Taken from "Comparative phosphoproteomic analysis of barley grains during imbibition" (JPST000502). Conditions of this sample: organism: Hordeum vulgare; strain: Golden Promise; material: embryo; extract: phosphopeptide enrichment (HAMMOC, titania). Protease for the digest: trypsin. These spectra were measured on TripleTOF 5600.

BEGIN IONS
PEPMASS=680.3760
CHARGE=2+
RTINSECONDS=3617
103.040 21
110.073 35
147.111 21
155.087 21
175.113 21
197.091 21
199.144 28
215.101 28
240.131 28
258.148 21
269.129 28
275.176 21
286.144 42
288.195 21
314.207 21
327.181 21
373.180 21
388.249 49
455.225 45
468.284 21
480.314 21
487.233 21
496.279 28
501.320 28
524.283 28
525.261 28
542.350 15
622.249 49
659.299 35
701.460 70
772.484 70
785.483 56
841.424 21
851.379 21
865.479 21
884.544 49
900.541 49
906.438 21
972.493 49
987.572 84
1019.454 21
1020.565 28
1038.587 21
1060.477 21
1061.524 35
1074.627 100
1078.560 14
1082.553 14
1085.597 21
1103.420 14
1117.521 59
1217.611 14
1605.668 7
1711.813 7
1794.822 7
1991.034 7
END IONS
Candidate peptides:
#1 [Acetyl]-ATASSQASLLLQK - 0.99
PTMs: acetylation on the N-terminus | Formula: C58H102N16O21 | Theoretical neutral mass: 1358.7405 Da | Precursor mass error: -2.3 ppm | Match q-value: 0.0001 | Stretches of unproven order: A1-T2, S8-L10
Annotated peaks:
mz,ion
147.111,y1
197.091,b2-H2O
215.101,b2
258.148,a3
275.176,y2
286.144,b3
314.207,internal-SLL
388.249,y3
659.299,b7
701.460,y6
772.484,y7
900.541,y8
972.493,b10
987.572,y9
1074.627,y10
1085.597,b11